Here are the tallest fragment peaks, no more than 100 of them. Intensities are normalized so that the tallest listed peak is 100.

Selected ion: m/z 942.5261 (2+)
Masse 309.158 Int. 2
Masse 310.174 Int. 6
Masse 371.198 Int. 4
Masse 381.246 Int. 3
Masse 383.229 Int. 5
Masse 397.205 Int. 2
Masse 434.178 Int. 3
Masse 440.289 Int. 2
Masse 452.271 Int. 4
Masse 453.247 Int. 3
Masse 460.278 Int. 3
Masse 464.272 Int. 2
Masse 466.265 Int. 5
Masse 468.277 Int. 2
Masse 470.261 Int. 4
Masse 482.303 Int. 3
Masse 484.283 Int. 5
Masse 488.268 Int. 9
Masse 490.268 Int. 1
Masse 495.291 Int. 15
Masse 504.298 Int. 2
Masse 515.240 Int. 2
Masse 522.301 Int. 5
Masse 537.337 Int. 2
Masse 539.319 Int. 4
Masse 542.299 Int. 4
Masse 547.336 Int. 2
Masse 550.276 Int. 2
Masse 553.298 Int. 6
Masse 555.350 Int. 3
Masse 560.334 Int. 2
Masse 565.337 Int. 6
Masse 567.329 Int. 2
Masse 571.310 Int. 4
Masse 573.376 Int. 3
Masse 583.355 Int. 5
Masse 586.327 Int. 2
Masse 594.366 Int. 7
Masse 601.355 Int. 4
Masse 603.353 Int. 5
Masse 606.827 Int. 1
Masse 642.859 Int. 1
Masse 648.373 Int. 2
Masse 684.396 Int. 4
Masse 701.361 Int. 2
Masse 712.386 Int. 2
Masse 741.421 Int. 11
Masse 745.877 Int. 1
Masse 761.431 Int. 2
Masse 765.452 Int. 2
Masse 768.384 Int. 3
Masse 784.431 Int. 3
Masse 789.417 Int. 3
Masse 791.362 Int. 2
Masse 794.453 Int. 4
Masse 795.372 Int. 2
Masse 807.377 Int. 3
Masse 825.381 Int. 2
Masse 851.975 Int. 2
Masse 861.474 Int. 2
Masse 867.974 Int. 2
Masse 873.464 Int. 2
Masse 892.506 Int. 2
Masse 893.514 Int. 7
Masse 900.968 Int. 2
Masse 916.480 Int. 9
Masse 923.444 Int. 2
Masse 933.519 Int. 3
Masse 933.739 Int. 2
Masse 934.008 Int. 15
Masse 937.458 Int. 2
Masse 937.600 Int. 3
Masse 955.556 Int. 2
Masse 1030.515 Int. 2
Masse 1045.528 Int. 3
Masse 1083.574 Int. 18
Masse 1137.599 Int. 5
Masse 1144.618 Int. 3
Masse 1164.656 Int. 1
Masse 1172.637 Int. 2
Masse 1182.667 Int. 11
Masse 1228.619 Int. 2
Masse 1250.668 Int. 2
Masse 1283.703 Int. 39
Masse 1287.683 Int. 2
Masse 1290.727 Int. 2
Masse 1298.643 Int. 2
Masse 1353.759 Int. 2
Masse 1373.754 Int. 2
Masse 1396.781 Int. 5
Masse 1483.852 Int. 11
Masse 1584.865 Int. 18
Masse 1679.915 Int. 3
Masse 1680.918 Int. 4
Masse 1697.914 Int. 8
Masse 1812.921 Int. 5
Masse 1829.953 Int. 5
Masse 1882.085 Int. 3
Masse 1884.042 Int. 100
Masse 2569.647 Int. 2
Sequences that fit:
- VSITSITVENVFVK[+57.0215]YK: strong
Modifications: carbamidomethylation on K14
Formula: C87H142N20O26
Theoretical neutral mass: 1883.0404 Da
Error: -1.5 ppm
Share of listed intensity explained: 59%
Bonds covered: 10 of 15
From protein: Complement C5 (C5, P01031)
Protein's organism: Homo sapiens
Precursor neutral mass: 1883.038 Da
Order not fixed by the main ion series: V1-S2, T4-S5, E9-V11, Y15-K16
What each peak is: 310.174 (y2), 383.229 (b4-H2O), 460.278 (a5), 470.261 (b5-H2O), 488.268 (b5), 495.291 (y3), 542.299 (y8²⁺), 583.355 (b6-H2O), 594.366 (y4), 601.355 (b6), 684.396 (b7-H2O), 741.421 (y5), 784.431 (y13-NH3²⁺), 933.519 (precursor-H2O²⁺), 934.008 (precursor-NH3²⁺), 1083.574 (y8), 1164.656 (y9-H2O), 1182.667 (y9), 1283.703 (y10), 1396.781 (y11), 1584.865 (y13), 1679.915 (y14-H2O), 1680.918 (y14-NH3), 1697.914 (y14), 1884.042 (precursor)

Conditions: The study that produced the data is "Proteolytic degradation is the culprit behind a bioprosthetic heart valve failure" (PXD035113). organism=Homo sapiens. Digestion: trypsin. Measured on maXis.